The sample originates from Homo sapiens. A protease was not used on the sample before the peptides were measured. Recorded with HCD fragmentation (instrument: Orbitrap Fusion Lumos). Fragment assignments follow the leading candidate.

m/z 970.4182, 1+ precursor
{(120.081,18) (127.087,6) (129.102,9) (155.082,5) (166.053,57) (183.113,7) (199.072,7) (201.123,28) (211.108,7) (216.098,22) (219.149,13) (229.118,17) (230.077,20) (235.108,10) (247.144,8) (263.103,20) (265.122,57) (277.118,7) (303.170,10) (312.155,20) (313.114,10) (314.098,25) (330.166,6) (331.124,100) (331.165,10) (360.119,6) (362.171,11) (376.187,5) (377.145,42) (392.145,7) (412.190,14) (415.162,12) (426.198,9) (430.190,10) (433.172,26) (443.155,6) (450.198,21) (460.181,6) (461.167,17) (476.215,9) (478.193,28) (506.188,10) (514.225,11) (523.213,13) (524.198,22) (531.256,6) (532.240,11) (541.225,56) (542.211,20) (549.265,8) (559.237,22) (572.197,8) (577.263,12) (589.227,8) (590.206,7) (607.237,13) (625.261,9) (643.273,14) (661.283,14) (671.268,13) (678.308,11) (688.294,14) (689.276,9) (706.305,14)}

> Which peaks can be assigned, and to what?
imm. F 120.08
y1 166.05
a2 201.12
b2 229.12
y2 265.12
int TND-18 313.11
b3 330.17
int TND 331.12
int DFV 362.17
int NDF 377.15
y3 412.19
b4-18 426.20
int VTND 430.19
int NDFV 476.22
int TNDF 478.19
b5-18 541.23
b5-17 542.21
b5 559.24
y5-64 577.26
a6 678.31
b6-18 688.29
b6-17 689.28
b6 706.31

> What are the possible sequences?
EVTNDFVM(+15.99) [secure, 99%]

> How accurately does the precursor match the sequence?
Since the calculated m/z is 970.4186, the error works out to -0.4 ppm.

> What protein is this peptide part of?
Large ribosomal subunit protein uL3 (RPL3, P39023), residues 325 to 332.

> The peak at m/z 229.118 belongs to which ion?
At m/z 229.118 the ion is b2, which denotes the first 2 residues (EV), charge 1+.